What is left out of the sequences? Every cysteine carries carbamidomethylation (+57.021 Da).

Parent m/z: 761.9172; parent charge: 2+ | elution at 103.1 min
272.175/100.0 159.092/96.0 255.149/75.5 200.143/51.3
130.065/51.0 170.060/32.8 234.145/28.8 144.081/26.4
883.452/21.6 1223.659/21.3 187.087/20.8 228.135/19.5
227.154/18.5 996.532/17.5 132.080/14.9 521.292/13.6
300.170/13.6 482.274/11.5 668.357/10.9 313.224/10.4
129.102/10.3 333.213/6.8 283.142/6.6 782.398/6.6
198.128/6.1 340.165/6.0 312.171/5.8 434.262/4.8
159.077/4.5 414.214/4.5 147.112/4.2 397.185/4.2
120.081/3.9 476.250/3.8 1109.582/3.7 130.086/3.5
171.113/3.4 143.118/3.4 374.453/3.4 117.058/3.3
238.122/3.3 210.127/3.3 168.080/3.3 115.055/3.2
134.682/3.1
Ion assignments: 120.081 F immonium, 129.102 y1-H2O, 130.086 y1-NH3, 143.118 int LG-CO, 147.112 y1, 159.092 W immonium, 171.113 int LG, 228.135 int LGG, 234.145 y2, 272.175 a2, 300.170 b2, 333.213 y3, 414.214 b4, 434.262 y4, 476.250 int LTNF, 521.292 y5, 668.357 y6, 782.398 y7, 883.452 y8, 996.532 y9, 1223.659 y12
Best candidate: WLGGLLTNFSTVSK
Conf.: 99%
Modifications: none
Elemental formula: C71H111N17O20
Explained intensity: 52%
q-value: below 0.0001
Precursor neutral mass: 1521.820 Da

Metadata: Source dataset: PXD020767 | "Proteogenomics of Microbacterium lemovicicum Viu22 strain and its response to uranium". The sample originates from Microbacterium sp. LEw-1055. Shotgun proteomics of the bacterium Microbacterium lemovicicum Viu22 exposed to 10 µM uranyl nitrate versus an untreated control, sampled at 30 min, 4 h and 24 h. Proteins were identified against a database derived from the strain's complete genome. Conditions of this sample: strain: Viu22. The protein sample was treated with trypsin for digestion. Data acquired on Q Exactive HF.